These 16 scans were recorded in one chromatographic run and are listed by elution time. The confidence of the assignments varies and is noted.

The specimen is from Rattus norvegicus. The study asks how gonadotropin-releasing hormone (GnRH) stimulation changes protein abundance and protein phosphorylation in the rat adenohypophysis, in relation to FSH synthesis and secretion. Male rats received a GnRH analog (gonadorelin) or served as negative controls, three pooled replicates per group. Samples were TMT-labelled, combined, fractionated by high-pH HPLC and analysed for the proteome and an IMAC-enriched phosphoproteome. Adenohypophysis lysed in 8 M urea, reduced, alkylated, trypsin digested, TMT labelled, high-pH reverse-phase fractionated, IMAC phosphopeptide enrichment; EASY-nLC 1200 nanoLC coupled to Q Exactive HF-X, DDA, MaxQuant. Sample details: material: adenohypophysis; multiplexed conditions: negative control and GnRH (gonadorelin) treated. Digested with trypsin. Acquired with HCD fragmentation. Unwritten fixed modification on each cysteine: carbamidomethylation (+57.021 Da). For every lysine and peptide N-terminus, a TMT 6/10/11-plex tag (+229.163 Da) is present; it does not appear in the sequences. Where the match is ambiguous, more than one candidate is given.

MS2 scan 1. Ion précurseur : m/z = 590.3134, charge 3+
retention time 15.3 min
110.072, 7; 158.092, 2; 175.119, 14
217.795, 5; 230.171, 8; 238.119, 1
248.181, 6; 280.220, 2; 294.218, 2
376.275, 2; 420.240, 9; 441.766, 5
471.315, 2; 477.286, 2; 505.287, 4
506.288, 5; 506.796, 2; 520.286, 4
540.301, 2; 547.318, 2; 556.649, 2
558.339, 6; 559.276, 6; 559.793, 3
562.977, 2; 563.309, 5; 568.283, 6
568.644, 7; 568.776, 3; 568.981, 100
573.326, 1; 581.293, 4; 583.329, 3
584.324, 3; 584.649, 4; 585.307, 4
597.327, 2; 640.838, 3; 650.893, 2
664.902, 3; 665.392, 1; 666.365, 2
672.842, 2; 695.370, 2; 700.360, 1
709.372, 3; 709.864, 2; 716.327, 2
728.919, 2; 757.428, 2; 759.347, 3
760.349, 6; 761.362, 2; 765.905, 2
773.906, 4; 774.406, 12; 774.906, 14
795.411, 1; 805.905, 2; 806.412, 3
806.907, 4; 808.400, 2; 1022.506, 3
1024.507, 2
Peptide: KCYEM[+15.9949]ASHLR - good
Formula: C70[13C]8H127N19[15N]2O21S2 | Calculated mass: 1767.9166 Da | Bond coverage: 5 of 9 | Species: Rattus norvegicus | Order not shown by the fragments: C2-E4, A6-S7, H8-L9
Fragment matches: 110.072 = imm(H) | 158.092 = y1-NH3 | 175.119 = y1 | 230.171 = whole tag | 294.218 = b1 2+ | 520.286 = b4 2+ | 568.981 = prec-CH4SO 3+ | 583.329 = y5 | 666.365 = y6-CH4SO | 672.842 = b7 2+ | 795.411 = y7-CH4SO

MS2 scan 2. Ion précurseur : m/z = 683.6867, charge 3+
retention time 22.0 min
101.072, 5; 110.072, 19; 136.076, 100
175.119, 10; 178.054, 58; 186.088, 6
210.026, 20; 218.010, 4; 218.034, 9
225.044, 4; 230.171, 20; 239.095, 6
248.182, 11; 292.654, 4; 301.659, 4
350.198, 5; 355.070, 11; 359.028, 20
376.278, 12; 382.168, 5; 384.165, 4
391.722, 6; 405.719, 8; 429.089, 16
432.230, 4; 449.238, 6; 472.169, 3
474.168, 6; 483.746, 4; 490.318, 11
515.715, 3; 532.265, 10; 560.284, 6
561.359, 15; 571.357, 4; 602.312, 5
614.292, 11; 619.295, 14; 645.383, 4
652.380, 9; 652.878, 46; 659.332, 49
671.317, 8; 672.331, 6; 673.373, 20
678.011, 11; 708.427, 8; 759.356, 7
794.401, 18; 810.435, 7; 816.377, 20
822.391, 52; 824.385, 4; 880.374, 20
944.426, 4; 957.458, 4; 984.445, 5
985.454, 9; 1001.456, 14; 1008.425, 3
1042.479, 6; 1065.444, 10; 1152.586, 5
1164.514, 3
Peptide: SDQLHSSNENFANK - firm
Formula: C81[13C]8H139N23[15N]2O30 | Calculated mass: 2048.0329 Da | Bond coverage: 10 of 13 | Order not shown by the fragments: S1-D2, S7-E9
Fragment matches: 101.072 = imm(Q) | 110.072 = imm(H) | 230.171 = whole tag | 376.278 = y1 | 405.719 = b5 2+ | 432.230 = b2 | 449.238 = b6 2+ | 483.746 = b7-H2O 2+ | 490.318 = y2 | 560.284 = b3 | 561.359 = y3 | 614.292 = b9 2+ | 645.383 = a4 | 671.317 = b10 2+ | 673.373 = b4 | 678.011 = prec-NH3 3+ | 708.427 = y4 | 810.435 = b5 | 1152.586 = y8

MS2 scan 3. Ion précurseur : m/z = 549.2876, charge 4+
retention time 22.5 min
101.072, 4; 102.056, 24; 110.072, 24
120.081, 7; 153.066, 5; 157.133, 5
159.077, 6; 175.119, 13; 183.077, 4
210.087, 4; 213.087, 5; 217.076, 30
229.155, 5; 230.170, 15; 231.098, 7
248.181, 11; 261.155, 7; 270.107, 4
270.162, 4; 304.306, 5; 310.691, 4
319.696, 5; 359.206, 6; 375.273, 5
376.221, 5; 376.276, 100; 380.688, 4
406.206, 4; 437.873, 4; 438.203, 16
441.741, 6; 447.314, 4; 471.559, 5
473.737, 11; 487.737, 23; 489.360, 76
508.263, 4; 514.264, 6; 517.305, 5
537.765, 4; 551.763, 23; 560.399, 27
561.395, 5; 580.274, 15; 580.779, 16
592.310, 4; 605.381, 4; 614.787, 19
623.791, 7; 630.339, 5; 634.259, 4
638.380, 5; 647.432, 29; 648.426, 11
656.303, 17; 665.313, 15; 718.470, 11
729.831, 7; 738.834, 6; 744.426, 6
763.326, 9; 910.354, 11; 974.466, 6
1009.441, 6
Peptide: M[+15.9949]HVM[+15.9949]DVQGSTEASAIK - firm
Formula: C86[13C]8H158N22[15N]2O31S2 | Calculated mass: 2193.1175 Da | Bond coverage: 12 of 15 | Species: Rattus norvegicus | Order not shown by the fragments: M1-H2, V3-M4, T10-E11
Fragment matches: 101.072 = imm(Q) | 102.056 = imm(E) | 110.072 = imm(H) | 159.077 = int AS | 213.087 = int TE-H2O | 230.170 = whole tag | 231.098 = int TE | 376.276 = y1 | 380.688 = b4 2+ | 438.203 = b5 2+ | 487.737 = b6 2+ | 489.360 = y2 | 514.264 = b2 | 551.763 = b7 2+ | 560.399 = y3 | 580.274 = b8 2+ | 580.779 = b8 2+ M+1 | 614.787 = b9-H2O 2+ | 623.791 = b9 2+ | 647.432 = y4 | 665.313 = b10-H2O 2+ | 718.470 = y5 | 729.831 = b11-H2O 2+ | 738.834 = b11 2+ | 974.466 = b6

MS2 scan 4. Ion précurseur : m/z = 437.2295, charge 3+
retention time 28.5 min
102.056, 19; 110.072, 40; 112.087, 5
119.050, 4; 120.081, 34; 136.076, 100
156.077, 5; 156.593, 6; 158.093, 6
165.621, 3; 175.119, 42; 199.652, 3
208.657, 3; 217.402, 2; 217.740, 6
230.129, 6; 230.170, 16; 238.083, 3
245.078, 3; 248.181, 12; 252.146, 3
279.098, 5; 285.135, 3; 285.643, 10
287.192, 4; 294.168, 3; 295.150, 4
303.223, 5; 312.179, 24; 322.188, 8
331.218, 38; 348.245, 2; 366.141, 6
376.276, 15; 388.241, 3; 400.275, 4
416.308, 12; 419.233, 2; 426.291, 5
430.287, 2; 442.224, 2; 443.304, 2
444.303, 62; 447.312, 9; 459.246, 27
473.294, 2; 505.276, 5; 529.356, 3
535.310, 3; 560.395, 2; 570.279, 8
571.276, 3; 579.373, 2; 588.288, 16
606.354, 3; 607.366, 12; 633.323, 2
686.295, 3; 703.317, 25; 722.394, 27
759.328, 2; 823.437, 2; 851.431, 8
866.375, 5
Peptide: TIYDEFHR - firm
Formula: C57[13C]4H89N14[15N]O17 | Calculated mass: 1308.6665 Da | Bond coverage: 7 of 7 | Species: Rattus norvegicus | Order not shown by the fragments: none
Fragment matches: 102.056 = imm(E) | 110.072 = imm(H) | 112.087 = imm(R-NH3) | 120.081 = imm(F) | 136.076 = imm(Y) | 156.593 = y2 2+ | 158.093 = y1-NH3 | 175.119 = y1 | 230.129 = y3 2+ | 230.170 = whole tag | 245.078 = int DE | 279.098 = int YD | 285.135 = int FH | 285.643 = y4-H2O 2+ | 294.168 = y2-H2O | 295.150 = y2-NH3 | 303.223 = a1 | 312.179 = y2 | 331.218 = b1 | 416.308 = a2 | 426.291 = b2-H2O | 442.224 = y3-NH3 | 444.303 = b2 | 459.246 = y3 | 570.279 = y4-H2O | 579.373 = a3 | 588.288 = y4 | 607.366 = b3 | 686.295 = y5-NH3 | 703.317 = y5 | 722.394 = b4 | 823.437 = a5 | 851.431 = b5 | 866.375 = y6

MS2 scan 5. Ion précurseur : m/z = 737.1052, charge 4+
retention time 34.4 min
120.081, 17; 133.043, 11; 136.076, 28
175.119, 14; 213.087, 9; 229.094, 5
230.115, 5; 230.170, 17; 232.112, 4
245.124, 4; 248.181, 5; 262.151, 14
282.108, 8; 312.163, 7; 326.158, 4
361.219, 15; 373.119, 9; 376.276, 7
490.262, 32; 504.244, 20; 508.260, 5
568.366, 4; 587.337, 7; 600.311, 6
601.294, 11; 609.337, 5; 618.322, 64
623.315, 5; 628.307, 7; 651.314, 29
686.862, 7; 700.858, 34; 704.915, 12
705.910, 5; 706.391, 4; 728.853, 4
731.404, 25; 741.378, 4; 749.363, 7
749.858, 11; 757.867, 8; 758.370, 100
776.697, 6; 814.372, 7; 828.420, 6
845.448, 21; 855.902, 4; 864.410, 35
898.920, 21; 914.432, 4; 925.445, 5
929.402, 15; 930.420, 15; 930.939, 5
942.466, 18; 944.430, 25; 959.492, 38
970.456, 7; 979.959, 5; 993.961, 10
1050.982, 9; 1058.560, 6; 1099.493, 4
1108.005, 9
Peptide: CNFYDNKDPDCVNNLQEVSR - firm
Formula: C118[13C]8H195N33[15N]2O42S2 | Calculated mass: 2944.3849 Da | Bond coverage: 16 of 19 | Order not shown by the fragments: C1-N2, N6-K7, P9-D10
Fragment matches: 120.081 = imm(F) | 133.043 = imm(C(cam)) | 136.076 = imm(Y) | 175.119 = y1 | 213.087 = int DP | 229.094 = int NN | 230.170 = whole tag | 245.124 = y2-NH3 | 262.151 = y2 | 361.219 = y3 | 373.119 = int PDC | 490.262 = y4 | 504.244 = b2 | 587.337 = int DNK | 600.311 = y5-H2O | 601.294 = y5-NH3 | 618.322 = y5 | 623.315 = a3 | 651.314 = b3 | 700.858 = b7 2+ | 731.404 = y6 | 749.363 = b8-H2O 2+ | 749.858 = b8-NH3 2+ | 758.370 = b8 2+ | 814.372 = b4 | 828.420 = y7-NH3 | 845.448 = y7 | 855.902 = b10-NH3 2+ | 864.410 = b10 2+ | 929.402 = b5 | 942.466 = y8-NH3 | 944.430 = b11 2+ | 959.492 = y8 | 993.961 = b12 2+ | 1050.982 = b13 2+ | 1058.560 = y9 | 1099.493 = b14-NH3 2+ | 1108.005 = b14 2+

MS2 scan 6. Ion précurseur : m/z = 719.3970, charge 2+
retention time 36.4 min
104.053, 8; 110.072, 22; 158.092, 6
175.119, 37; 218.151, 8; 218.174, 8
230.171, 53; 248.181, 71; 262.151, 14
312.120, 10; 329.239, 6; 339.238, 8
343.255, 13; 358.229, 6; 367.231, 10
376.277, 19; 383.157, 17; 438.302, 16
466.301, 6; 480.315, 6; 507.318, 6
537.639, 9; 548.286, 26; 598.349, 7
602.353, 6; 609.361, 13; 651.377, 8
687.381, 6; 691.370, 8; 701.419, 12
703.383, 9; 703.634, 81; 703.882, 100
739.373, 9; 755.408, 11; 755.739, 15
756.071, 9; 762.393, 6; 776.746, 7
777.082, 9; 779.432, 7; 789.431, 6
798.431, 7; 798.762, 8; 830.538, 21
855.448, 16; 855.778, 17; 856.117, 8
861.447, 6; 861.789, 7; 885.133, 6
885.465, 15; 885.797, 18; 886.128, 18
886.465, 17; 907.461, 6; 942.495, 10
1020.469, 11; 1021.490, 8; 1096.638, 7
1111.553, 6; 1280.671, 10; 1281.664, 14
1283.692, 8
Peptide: QEMELAMK - tentative
Fragment matches: 104.053 = imm(M) | 230.171 = whole tag | 358.229 = b1 | 376.277 = y1 | 507.318 = y2

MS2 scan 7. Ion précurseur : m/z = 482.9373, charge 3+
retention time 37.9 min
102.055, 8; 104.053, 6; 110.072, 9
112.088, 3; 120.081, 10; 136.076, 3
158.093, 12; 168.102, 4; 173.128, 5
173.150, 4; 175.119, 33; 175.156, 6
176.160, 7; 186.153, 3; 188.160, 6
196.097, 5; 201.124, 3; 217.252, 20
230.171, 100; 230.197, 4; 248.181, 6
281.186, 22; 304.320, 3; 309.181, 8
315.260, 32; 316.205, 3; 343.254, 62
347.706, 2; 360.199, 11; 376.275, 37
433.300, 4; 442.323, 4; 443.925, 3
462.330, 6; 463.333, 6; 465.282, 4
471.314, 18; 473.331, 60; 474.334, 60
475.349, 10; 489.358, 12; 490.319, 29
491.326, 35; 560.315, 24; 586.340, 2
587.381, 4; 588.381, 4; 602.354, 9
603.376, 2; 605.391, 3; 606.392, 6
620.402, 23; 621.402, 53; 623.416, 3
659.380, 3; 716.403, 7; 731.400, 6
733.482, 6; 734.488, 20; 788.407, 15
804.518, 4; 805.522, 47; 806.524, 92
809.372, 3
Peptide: LQMEGVSLGQR - firm
Formula: C58[13C]4H108N17[15N]O19S | Calculated mass: 1445.7863 Da | Bond coverage: 8 of 10 | Order not shown by the fragments: S7-L8, G9-Q10
Fragment matches: 102.055 = imm(E) | 104.053 = imm(M) | 112.088 = imm(R-NH3) | 158.093 = y1-NH3 | 175.119 = y1 | 230.171 = whole tag | 315.260 = a1 | 343.254 = b1 | 360.199 = y3 | 471.314 = b2 | 560.315 = y5 | 602.354 = b3 | 659.380 = y6 | 716.403 = y7 | 731.400 = b4

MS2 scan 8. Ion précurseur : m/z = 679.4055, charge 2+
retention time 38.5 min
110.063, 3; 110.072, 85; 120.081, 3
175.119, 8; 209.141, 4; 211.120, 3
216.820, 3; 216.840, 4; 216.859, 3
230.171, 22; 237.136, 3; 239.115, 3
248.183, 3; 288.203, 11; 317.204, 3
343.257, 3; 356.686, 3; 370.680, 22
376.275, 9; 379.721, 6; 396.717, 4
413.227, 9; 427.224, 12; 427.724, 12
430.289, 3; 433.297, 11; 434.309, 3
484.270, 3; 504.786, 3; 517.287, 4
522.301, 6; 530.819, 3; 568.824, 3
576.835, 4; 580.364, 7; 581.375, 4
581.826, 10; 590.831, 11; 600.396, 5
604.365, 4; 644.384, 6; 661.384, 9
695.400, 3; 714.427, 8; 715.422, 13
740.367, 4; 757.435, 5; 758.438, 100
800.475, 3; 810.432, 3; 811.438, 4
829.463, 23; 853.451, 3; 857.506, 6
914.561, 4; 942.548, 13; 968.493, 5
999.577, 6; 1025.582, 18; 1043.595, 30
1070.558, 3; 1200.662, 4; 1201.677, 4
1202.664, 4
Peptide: SIVDVGLAQAR - good
Formula: C56[13C]4H105N16[15N]O18 | Calculated mass: 1356.7928 Da | Bond coverage: 6 of 10 | Order not shown by the fragments: V5-G6, L7-A10
Fragment matches: 175.119 = y1 | 230.171 = whole tag | 317.204 = b1 | 430.289 = b2 | 644.384 = b4 | 714.427 = y7 | 800.475 = b6 | 811.438 = y8-H2O | 829.463 = y8
Probable second peptide in the scan: IGSLDNITHVPGGGNK/3 at m/z 679.72, with 376.275 = y1 | 600.396 = b4 | 604.365 = y4 | 661.384 = y5 | 715.422 = b5 | 758.438 = y6 | 857.506 = y7 | 942.548 = b7 | 1043.595 = b8

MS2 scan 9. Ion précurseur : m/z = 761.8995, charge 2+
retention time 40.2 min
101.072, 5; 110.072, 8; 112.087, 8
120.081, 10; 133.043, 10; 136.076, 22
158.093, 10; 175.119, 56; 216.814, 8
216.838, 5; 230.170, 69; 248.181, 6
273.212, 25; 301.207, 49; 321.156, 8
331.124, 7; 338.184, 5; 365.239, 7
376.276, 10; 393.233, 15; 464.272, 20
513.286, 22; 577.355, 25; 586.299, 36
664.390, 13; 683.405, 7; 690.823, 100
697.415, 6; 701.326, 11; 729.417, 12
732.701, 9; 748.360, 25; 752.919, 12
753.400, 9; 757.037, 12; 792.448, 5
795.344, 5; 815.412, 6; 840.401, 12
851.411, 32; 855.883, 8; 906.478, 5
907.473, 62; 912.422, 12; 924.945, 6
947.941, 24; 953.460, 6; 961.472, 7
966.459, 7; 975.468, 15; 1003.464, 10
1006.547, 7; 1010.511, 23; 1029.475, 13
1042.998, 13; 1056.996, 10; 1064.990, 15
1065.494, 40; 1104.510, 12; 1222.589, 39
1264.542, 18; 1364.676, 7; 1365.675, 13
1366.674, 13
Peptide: APDAVTSLCFGR - good
Formula: C63[13C]4H108N17[15N]O20S | Calculated mass: 1521.7813 Da | Bond coverage: 4 of 11 | Species: Rattus norvegicus | Order not shown by the fragments: P2-D3, A4-V5, T6-G11
Fragment matches: 112.087 = imm(R-NH3) | 120.081 = imm(F) | 133.043 = imm(C(cam)) | 158.093 = y1-NH3 | 175.119 = y1 | 230.170 = whole tag | 273.212 = a1 | 301.207 = b1 | 513.286 = b3 | 840.401 = y7 | 1010.511 = y9 | 1222.589 = y11

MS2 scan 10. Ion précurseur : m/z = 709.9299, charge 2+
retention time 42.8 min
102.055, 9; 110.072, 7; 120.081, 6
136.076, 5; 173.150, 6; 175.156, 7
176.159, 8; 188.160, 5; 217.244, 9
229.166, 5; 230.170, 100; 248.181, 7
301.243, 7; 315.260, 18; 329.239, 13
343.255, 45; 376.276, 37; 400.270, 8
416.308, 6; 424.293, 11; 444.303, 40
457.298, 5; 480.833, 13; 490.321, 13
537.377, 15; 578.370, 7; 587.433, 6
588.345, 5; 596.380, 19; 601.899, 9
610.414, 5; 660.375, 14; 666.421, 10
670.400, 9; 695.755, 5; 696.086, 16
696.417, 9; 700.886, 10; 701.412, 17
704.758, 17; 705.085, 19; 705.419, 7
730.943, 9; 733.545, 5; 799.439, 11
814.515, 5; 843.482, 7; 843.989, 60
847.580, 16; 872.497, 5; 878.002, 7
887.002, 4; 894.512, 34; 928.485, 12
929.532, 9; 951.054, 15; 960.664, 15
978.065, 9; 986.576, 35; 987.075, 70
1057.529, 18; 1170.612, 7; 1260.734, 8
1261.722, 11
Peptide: VQMLIDNK - good
Formula: C57[13C]8H113N13[15N]2O17S | Calculated mass: 1417.8369 Da | Bond coverage: 7 of 7 | Species: Rattus norvegicus | Order not shown by the fragments: none
Fragment matches: 230.170 = whole tag | 301.243 = a1 | 329.239 = b1 | 376.276 = y1 | 457.298 = b2 | 490.321 = y2 | 588.345 = b3 | 701.412 = b4 | 814.515 = b5 | 929.532 = b6
Probable second peptide in the scan: LTPEEEEILNKK/3 at m/z 710.76, with 444.303 = b2 | 670.400 = b4 | 799.439 = b5 | 847.580 = y3 | 928.485 = b6 | 960.664 = y4 | 1057.529 = b7 | 1170.612 = b8

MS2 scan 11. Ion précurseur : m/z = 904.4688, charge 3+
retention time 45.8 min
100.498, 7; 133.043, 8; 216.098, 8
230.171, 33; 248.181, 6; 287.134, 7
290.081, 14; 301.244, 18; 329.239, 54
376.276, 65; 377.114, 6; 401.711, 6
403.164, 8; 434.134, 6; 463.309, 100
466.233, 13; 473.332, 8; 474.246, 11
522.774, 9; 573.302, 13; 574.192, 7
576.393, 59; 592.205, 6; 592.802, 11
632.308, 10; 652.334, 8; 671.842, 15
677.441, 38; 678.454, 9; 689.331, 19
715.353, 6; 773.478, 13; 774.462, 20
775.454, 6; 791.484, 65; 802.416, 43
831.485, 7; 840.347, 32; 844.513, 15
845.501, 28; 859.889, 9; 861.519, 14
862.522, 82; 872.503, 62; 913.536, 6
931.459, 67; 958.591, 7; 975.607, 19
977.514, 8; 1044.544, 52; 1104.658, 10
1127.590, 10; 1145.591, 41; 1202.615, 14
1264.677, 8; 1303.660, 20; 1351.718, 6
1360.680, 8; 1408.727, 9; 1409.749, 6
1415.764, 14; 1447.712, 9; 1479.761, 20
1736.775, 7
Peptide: EDGTGIELTGTGSCEIANTLSK - firm
Formula: C107[13C]8H193N27[15N]2O43S | Calculated mass: 2710.3737 Da | Bond coverage: 19 of 21 | Order not shown by the fragments: E1-D2, G3-T4
Fragment matches: 133.043 = imm(C(cam)) | 216.098 = int NT | 230.171 = whole tag | 287.134 = int ANT | 290.081 = int CE | 376.276 = y1 | 377.114 = int SCE | 403.164 = int CEI | 434.134 = int GSCE | 463.309 = y2 | 474.246 = b2 | 576.393 = y3 | 632.308 = b4 | 677.441 = y4 | 689.331 = b5 | 773.478 = y5-H2O | 774.462 = y5-NH3 | 791.484 = y5 | 802.416 = b6 | 844.513 = y6-H2O | 845.501 = y6-NH3 | 862.522 = y6 | 931.459 = b7 | 975.607 = y7 | 1044.544 = b8 | 1104.658 = y8 | 1127.590 = b9-H2O | 1145.591 = b9 | 1202.615 = b10 | 1264.677 = y9 | 1303.660 = b11 | 1351.718 = y10 | 1360.680 = b12 | 1408.727 = y11 | 1447.712 = b13 | 1736.775 = b15

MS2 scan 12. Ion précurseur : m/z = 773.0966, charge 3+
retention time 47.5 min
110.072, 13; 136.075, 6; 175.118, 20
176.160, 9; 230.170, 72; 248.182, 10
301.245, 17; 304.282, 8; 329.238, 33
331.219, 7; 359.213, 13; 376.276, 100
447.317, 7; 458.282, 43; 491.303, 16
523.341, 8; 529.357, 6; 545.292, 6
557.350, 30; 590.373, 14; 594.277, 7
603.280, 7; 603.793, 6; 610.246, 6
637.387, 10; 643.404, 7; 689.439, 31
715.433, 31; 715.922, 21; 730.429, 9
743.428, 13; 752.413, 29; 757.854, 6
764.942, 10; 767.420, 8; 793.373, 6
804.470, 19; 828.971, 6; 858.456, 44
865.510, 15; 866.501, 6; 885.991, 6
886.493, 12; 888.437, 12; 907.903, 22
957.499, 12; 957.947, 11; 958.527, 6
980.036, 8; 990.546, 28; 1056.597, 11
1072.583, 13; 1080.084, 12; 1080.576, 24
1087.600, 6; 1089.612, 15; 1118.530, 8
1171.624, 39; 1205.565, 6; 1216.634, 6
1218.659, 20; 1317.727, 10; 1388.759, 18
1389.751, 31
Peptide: EWLDDKGQILNIQMR - good
Formula: C97[13C]8H171N25[15N]2O29S | Calculated mass: 2316.2666 Da | Bond coverage: 7 of 14 | Order not shown by the fragments: L3-D5, G7-L10, I12-M14
Fragment matches: 175.118 = y1 | 230.170 = whole tag | 331.219 = a1 | 359.213 = b1 | 545.292 = b2 | 715.433 = y10 2+ | 767.420 = prec-NH3 3+ | 828.971 = b10 2+ | 885.991 = b11 2+ | 886.493 = b11 2+ M+1 | 888.437 = b5 | 980.036 = y14 2+ | 1072.583 = y9
Probable second peptide in the scan: VEVWDVVDK/2 at m/z 773.95, with 376.276 = y1 | 458.282 = b2 | 491.303 = y2 | 557.350 = b3 | 590.373 = y3 | 689.439 = y4 | 743.428 = b4 | 804.470 = y5 | 858.456 = b5 | 990.546 = y6 | 1056.597 = b7 | 1089.612 = y7 | 1171.624 = b8 | 1218.659 = y8

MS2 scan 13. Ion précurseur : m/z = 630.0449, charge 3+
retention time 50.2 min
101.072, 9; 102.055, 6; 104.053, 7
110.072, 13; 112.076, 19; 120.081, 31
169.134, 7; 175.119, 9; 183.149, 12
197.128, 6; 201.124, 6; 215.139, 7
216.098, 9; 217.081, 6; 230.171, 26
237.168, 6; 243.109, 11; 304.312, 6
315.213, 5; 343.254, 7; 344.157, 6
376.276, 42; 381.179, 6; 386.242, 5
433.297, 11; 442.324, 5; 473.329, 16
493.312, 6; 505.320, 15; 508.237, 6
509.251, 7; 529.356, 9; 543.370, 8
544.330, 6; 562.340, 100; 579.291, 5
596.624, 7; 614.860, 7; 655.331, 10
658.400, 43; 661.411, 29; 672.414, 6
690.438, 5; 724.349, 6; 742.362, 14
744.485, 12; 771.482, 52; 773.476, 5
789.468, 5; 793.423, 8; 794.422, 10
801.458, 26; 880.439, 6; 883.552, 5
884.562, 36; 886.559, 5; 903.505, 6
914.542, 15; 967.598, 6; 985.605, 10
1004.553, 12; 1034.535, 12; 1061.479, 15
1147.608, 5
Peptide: TLVDLLTNQVGEK - firm
Formula: C78[13C]8H148N18[15N]2O26 | Calculated mass: 1887.1083 Da | Bond coverage: 10 of 12 | Order not shown by the fragments: T1-V3
Fragment matches: 101.072 = imm(Q) | 102.055 = imm(E) | 197.128 = int LT-H2O | 215.139 = int LT | 216.098 = int TN | 230.171 = whole tag | 243.109 = int NQ | 344.157 = int TNQ | 376.276 = y1 | 505.320 = y2 | 543.370 = b3 | 544.330 = y3-H2O | 562.340 = y3 | 658.400 = b4 | 661.411 = y4 | 771.482 = b5 | 789.468 = y5 | 884.562 = b6 | 903.505 = y6 | 967.598 = b7-H2O | 985.605 = b7 | 1004.553 = y7

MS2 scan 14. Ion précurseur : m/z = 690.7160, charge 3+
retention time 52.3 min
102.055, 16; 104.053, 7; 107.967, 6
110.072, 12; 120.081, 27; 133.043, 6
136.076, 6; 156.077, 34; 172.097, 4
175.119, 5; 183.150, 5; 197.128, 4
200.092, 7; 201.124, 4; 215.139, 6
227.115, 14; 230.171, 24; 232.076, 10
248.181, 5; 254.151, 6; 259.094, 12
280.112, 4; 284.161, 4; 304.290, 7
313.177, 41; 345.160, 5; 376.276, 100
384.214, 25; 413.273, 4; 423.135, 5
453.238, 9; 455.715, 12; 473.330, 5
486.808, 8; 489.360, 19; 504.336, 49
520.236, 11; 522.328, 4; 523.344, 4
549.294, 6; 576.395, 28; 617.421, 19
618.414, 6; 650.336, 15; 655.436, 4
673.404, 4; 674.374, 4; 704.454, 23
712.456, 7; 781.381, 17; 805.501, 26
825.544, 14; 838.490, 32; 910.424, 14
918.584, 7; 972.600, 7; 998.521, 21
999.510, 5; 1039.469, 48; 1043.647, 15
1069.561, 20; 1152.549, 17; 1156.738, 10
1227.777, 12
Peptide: STMTMEELLTSLQK - firm
Formula: C83[13C]8H158N18[15N]2O29S2 | Calculated mass: 2069.1154 Da | Bond coverage: 11 of 13 | Species: Rattus norvegicus | Order not shown by the fragments: S1-M3
Fragment matches: 102.055 = imm(E) | 104.053 = imm(M) | 230.171 = whole tag | 376.276 = y1 | 504.336 = y2 | 549.294 = b3 | 617.421 = y3 | 650.336 = b4 | 704.454 = y4 | 781.381 = b5 | 805.501 = y5 | 910.424 = b6 | 918.584 = y6 | 1039.469 = b7 | 1152.549 = b8

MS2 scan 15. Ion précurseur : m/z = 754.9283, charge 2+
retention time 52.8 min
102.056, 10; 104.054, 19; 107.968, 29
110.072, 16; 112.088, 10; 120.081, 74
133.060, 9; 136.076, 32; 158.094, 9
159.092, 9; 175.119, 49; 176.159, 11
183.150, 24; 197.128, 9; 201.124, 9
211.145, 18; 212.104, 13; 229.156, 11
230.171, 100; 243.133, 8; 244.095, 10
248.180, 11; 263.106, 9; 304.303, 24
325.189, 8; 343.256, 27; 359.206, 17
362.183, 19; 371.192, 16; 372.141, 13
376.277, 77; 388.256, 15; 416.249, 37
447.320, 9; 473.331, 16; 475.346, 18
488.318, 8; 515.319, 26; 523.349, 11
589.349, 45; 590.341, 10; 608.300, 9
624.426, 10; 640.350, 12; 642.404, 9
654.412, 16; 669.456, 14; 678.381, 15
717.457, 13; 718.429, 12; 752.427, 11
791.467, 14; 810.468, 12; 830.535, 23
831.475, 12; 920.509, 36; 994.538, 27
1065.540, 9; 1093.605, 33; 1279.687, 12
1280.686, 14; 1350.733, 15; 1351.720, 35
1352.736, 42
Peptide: WVYLEPIFGR - firm
Formula: C72[13C]4H110N15[15N]O16 | Calculated mass: 1507.8390 Da | Bond coverage: 6 of 9 | Order not shown by the fragments: P6-G9
Fragment matches: 102.056 = imm(E) | 112.088 = imm(R-NH3) | 120.081 = imm(F) | 136.076 = imm(Y) | 158.094 = y1-NH3 | 159.092 = imm(W) | 175.119 = y1 | 230.171 = whole tag | 362.183 = y3-NH3 | 388.256 = a1 | 416.249 = b1 | 515.319 = b2 | 589.349 = y5 | 678.381 = b3 | 791.467 = b4 | 831.475 = y7 | 920.509 = b5 | 994.538 = y8 | 1093.605 = y9

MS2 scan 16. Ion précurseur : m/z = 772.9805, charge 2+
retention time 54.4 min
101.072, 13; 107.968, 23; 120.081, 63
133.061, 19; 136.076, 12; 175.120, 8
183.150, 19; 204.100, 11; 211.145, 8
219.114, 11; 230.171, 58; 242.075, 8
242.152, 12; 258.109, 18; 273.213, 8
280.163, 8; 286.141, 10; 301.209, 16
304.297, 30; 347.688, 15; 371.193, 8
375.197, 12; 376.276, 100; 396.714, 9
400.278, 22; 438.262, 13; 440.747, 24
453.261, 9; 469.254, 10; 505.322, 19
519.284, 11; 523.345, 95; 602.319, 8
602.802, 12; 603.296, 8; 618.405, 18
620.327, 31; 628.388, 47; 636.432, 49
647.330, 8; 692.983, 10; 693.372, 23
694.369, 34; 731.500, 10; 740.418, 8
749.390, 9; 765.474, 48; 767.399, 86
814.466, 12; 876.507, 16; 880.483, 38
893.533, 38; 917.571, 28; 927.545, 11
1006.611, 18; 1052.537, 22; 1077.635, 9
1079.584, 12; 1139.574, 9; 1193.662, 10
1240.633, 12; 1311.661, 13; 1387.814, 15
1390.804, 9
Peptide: AVLDWLIEK - firm
Formula: C68[13C]8H123N13[15N]2O18 | Calculated mass: 1543.9380 Da | Bond coverage: 7 of 8 | Order not shown by the fragments: L3-D4
Fragment matches: 230.171 = whole tag | 273.213 = a1 | 301.209 = b1 | 376.276 = y1 | 400.278 = b2 | 505.322 = y2 | 618.405 = y3 | 628.388 = b4 | 731.500 = y4 | 814.466 = b5 | 917.571 = y5 | 927.545 = b6